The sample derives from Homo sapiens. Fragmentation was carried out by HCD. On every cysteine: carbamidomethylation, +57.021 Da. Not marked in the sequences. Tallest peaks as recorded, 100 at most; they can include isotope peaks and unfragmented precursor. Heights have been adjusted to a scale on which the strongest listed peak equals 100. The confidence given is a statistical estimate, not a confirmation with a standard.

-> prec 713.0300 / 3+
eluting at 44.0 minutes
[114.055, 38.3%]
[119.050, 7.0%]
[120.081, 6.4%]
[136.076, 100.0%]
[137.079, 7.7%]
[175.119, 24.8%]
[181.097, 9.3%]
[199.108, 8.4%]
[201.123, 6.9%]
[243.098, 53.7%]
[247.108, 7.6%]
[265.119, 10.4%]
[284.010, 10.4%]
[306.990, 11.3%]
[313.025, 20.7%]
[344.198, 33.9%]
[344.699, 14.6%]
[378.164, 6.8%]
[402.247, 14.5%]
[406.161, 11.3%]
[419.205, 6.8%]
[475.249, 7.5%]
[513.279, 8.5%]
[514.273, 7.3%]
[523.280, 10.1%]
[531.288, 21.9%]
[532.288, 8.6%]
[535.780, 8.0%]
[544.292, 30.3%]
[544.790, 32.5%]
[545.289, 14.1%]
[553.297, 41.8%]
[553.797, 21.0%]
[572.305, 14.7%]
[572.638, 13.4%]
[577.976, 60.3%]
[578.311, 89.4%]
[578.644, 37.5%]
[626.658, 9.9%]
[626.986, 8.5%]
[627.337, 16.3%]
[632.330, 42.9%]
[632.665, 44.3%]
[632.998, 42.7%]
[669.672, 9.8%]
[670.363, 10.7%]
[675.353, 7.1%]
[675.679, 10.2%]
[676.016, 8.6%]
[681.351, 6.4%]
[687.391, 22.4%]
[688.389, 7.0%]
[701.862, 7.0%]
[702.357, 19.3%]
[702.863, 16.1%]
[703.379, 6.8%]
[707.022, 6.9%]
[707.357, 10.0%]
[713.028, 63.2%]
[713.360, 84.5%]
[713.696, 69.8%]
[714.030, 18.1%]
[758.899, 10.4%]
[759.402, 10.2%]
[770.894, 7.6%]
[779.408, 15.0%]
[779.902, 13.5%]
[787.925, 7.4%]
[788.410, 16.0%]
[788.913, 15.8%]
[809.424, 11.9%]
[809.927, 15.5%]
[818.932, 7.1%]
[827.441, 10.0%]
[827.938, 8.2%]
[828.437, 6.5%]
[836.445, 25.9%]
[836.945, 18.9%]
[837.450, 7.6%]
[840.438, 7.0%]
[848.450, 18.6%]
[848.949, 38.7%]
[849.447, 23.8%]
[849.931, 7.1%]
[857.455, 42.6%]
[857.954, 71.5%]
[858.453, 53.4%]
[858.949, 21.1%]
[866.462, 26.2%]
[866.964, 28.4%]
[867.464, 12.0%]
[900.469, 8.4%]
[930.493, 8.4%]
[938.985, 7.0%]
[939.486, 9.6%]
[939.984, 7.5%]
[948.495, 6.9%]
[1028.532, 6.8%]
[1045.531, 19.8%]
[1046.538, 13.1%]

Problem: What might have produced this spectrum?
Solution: [+42.0106]-AEYPTISIDRFDRENLR
Probability correct: 99%

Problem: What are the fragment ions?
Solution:
b1 114.055
F immonium 120.081
Y immonium 136.076
Y immonium M+1 137.079
y1 175.119
int PT-18 181.097
int PT 199.108
int IS 201.123
b2 243.098
y5(2+) 344.198
y5(2+) M+1 344.699
a3 378.164
y3 402.247
b3 406.161
int DRF 419.205
y7(2+) 475.249
y4-18 513.279
y4 531.288
int IDRF 532.288
y8-18(2+) 544.292
y8-18(2+) M+1 544.790
y8-18(2+) M+2 545.289
y8(2+) 553.297
y8(2+) M+1 553.797
y14(3+) 577.976
y14(3+) M+1 578.311
y14(3+) M+2 578.644
int PTISID 627.337
y15(3+) 632.330
y15(3+) M+1 632.665
y15(3+) M+2 632.998
y5-17 670.363
y5 687.391
y5 M+1 688.389
y11-18(2+) 701.862
y11-17(2+) 702.357
y11-17(2+) M+1 702.863
precursor-18(3+) 707.022
precursor-17(3+) 707.357
precursor(3+) 713.028
precursor(3+) M+1 713.360
precursor(3+) M+2 713.696
precursor(3+) M+3 714.030
y12-17(2+) 758.899
y12-17(2+) M+1 759.402
y13-17(2+) 809.424
y13-17(2+) M+1 809.927
y14-18(2+) 857.455
y14-17(2+) 857.954
y14-17(2+) M+1 858.453
y14-17(2+) M+2 858.949
y14(2+) 866.462
y14(2+) M+1 866.964
y14(2+) M+2 867.464
y15-18(2+) 938.985
y15-17(2+) 939.486
y15-17(2+) M+1 939.984